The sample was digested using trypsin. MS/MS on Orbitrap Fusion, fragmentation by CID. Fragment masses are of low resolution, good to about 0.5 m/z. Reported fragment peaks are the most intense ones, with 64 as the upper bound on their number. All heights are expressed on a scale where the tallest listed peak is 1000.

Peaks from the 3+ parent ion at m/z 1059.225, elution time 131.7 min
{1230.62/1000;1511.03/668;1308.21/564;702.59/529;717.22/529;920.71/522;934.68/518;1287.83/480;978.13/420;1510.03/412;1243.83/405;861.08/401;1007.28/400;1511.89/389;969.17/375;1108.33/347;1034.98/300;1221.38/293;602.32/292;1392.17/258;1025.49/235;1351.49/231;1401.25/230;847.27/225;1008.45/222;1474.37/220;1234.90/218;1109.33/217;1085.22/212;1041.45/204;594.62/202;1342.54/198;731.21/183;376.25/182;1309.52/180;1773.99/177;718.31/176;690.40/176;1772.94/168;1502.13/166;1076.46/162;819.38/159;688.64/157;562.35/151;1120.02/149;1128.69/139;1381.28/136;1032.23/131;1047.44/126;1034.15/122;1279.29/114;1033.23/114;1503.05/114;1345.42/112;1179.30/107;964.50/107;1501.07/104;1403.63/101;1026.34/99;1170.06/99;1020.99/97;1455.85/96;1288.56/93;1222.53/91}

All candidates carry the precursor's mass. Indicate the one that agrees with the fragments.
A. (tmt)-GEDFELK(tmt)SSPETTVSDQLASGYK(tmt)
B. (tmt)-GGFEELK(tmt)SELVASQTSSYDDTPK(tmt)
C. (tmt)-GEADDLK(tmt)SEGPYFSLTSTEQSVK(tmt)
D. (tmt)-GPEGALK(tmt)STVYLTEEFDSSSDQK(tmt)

Answer: C

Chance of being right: 99%
What each peak is: y18++ = 1230.62, b9++ = 702.59, b5 = 717.22, y21+++ = 920.71, b13++ = 934.68, y19++ = 1287.83, b14++ = 978.13, b19++ = 1243.83, b12++ = 861.08, y7 = 1007.28, y8 = 1108.33, b15++ = 1034.98, y9 = 1221.38, b15-H2O++ = 1025.49, b21++ = 1351.49, y7 13C = 1008.45, y8 13C = 1109.33, b16++ = 1085.22, b10++ = 731.21, y1 = 376.25, y14 13C = 1773.99, b5 13C = 718.31, y4 = 690.40, y14 = 1772.94, y5 = 819.38, y3 = 562.35, b17++ = 1128.69, y20++ = 1345.42, b18++ = 1179.30, b9 = 1403.63, b18-H2O++ = 1170.06, y11 = 1455.85, y9 13C = 1222.53